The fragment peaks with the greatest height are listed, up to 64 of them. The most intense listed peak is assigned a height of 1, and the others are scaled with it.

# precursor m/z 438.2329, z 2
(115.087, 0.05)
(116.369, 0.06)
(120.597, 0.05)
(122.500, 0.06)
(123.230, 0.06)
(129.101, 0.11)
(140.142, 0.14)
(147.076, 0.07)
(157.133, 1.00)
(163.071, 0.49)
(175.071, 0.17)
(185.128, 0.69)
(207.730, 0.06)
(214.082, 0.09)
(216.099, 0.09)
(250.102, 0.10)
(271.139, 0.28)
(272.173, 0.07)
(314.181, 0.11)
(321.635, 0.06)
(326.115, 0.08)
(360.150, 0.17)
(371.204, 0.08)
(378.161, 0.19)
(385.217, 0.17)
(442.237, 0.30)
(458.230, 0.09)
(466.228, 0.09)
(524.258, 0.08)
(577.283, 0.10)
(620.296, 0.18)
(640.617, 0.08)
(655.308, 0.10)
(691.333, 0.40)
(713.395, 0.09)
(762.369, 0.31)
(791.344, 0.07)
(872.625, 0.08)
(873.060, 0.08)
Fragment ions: 163.071 -> y(2), 250.102 -> y(3), 378.161 -> y(4), 620.296 -> y(5), 691.333 -> y(6), 762.369 -> y(7), 185.128 -> b(2), 713.395 -> b(6), 360.150 -> y(4)-H2O, 157.133 -> a(2), 147.076 -> internal SS-CO, 175.071 -> internal SS, 216.099 -> internal QS, 314.181 -> internal AK[GG], 371.204 -> internal K[GG]Q, 385.217 -> internal AAK[GG], 442.237 -> internal AK[GG]Q
Shortlist:
1. LAAK[GG]QSSG (almost certain)
Mods: a diglycine remnant of ubiquitin on K4; Monoisotopic mass: 874.4508 Da; Mass error: +0.5 ppm; Intensity explained: 70%; Backbone bonds with an ion: 6 of 7; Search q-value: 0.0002; Measured neutral mass: 874.451 Da

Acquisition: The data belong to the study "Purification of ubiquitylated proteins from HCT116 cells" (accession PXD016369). Origin (species): Homo sapiens. The study asks which proteins become ubiquitylated when human colon carcinoma cells are exposed to hyperosmotic stress. HCT116 cells were treated with 0.2 M sucrose for 0, 15 or 30 min in two biological replicate experiments, and di-Gly (ubiquitin remnant) peptides were profiled label-free. Digestion protease: trypsin. Instrument = Q Exactive.